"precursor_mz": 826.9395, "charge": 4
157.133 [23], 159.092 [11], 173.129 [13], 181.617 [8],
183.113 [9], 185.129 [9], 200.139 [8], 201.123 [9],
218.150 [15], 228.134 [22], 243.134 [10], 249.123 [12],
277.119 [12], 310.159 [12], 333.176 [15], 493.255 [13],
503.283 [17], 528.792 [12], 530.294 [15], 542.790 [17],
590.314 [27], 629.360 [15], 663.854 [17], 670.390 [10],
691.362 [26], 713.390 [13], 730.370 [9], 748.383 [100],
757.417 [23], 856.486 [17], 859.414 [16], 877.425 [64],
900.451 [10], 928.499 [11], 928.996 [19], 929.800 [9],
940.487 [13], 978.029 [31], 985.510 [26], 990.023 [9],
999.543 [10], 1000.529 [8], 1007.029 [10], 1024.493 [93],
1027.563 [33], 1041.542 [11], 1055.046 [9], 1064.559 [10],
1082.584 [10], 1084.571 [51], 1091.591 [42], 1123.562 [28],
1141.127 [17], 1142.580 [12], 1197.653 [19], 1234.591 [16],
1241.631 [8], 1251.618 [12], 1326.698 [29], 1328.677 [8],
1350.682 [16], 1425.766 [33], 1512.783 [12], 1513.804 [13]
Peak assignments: 157.133 a2, 185.129 b2, 200.139 y2-18, 201.123 y2-17, 218.150 y2, 228.134 internal QV, 243.134 internal LE, 249.123 internal FE-28, 277.119 internal FE, 333.176 y3, 493.255 b10^2+, 503.283 y5, 542.790 b11^2+, 590.314 y6, 663.854 b13^2+, 691.362 y7, 713.390 b7, 730.370 y8-18, 748.383 y8, 859.414 y9-18, 877.425 y9, 928.499 b19^2+, 928.996 b19^2+ iso1, 940.487 y19^2+, 978.029 b20^2+, 985.510 b10, 990.023 y20^2+, 1024.493 y10, 1027.563 b21^2+, 1064.559 y32^3+, 1082.584 b22-18^2+, 1084.571 b11, 1091.591 b22^2+, 1123.562 y11, 1141.127 b23^2+, 1197.653 b12, 1234.591 y12-17, 1251.618 y12, 1326.698 b13, 1350.682 y13, 1425.766 b14
Matches:
  LADGTVRSGQVLEVSGSKAVVQVFEGTSGIDAK, probability 0.99
Mods: none
Theoretical neutral mass: 3303.7310 Da
Mass error: -0.7 ppm
Matched intensity: 79%
Backbone bonds with an ion: 20 of 32
Neutral mass: 3303.729 Da
Order taken from the database: D3-R7, S8-Q10, S15-A19, G29-I30, A32-K33

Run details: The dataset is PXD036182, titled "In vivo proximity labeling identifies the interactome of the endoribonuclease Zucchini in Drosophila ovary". Source species: Drosophila melanogaster. Sample details: material: ovary; extract: streptavidin-enriched biotinylated peptides. Digestion protease: trypsin. The fragmentation method was HCD, and the measurements were made on Orbitrap Eclipse.